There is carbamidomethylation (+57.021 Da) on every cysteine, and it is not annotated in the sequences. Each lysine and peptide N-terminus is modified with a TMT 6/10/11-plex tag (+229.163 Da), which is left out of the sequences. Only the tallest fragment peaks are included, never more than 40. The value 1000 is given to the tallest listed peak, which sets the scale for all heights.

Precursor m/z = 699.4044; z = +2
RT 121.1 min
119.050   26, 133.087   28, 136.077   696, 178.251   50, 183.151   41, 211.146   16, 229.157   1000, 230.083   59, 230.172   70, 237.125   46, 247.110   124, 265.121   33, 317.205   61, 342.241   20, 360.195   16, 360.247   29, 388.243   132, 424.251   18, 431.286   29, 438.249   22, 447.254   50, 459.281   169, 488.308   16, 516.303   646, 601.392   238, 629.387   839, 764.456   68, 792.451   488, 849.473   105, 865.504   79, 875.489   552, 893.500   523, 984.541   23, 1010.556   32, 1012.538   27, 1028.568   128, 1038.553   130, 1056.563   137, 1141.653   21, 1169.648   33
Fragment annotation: 229.157 y2 +PL, 342.241 y3 +L, 1010.556 y9, 317.205 b1 +S, 388.243 b2 +A, 459.281 b3 +A, 516.303 b4 +G, 629.387 b5 +I, 792.451 b6 +Y, 893.500 b7 +T, 1056.563 b8 +Y, 1169.648 b9 +L, 211.146 y2-18, 875.489 b7-18, 1038.553 b8-18, 360.247 a2, 431.286 a3, 488.308 a4, 601.392 a5, 764.456 a6, 865.504 a7, 1028.568 a8, 1141.653 a9, 237.125 internal YT-28, 247.110 internal YT-18, 265.121 internal YT, 136.077 immonium Y, 230.172 intact tag
Possible peptides: {"SAAGIYTYLPL": "99%"}
Mods: only the fixed ones
Calculated monoisotopic mass: 1396.7805 Da
Precursor mass error: +9.8 ppm
Intensity explained: 93%
Bond coverage: 9 of 10
Source protein: Proline--tRNA ligase (proS, B8FR28)
Residues: 35-45
Precursor neutral mass: 1396.794 Da
Termini: one end was not made by the enzyme
Stretches of unproven order: P10-L11

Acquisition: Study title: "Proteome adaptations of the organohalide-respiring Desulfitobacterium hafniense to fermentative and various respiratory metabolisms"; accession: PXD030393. The sample originates from Desulfitobacterium hafniense DCB-2. Experimental condition: strain: DCB-2; material: cells; extract: OFF-Gel peptide fraction; fraction: 07. Proteolytic enzyme: trypsin. The spectra come from Orbitrap Fusion Lumos, and fragmentation was by HCD.